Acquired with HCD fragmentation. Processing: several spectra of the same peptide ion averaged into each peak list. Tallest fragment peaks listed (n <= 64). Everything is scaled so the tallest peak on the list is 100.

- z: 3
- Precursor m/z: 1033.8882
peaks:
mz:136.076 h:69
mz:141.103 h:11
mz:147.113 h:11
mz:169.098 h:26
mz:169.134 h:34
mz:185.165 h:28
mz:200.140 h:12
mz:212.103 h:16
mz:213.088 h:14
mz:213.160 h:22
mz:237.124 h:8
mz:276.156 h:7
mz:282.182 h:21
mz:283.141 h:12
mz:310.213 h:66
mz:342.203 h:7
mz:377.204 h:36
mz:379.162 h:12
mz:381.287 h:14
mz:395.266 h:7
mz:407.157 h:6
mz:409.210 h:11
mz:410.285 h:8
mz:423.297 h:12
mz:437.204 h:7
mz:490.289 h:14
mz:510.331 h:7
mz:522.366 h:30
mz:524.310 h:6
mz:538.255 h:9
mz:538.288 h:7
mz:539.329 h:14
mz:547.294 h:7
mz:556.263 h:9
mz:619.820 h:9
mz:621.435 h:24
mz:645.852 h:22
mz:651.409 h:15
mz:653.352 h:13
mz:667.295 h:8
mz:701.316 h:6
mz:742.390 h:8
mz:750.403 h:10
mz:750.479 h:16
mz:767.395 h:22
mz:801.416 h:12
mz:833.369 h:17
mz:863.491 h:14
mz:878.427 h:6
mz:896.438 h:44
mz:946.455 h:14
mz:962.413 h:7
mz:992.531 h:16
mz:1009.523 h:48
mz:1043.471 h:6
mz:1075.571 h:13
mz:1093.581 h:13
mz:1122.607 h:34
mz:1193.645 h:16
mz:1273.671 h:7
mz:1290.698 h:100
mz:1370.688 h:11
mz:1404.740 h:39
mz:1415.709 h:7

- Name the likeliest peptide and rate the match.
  {"LVPVLVEPDIETYNINPALIENYITEK": 0.99}

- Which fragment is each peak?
  y1 = 147.113, y2 = 276.156, y3 = 377.204, y4 = 490.289, y5 = 653.352, y6 = 767.395, y7 = 896.438, y8 = 1009.523, y9 = 1122.607, y10 = 1193.645, y11 = 1290.698, y11^2 = 645.852, y12 = 1404.740, b2 = 213.160, b3 = 310.213, b5 = 522.366, b6 = 621.435, b7 = 750.479, y7-H2O = 878.427, y11-NH3 = 1273.671, a2 = 185.165, int PA-CO = 141.103, int PA = 169.098, int NP = 212.103, int PD = 213.088, int PAL = 282.182, int NPA = 283.141, int LVE = 342.203, int TYN = 379.162, int PALI = 395.266, int ENY = 407.157, int PALIE = 524.310, int PDIET = 556.263, Y immonium = 136.076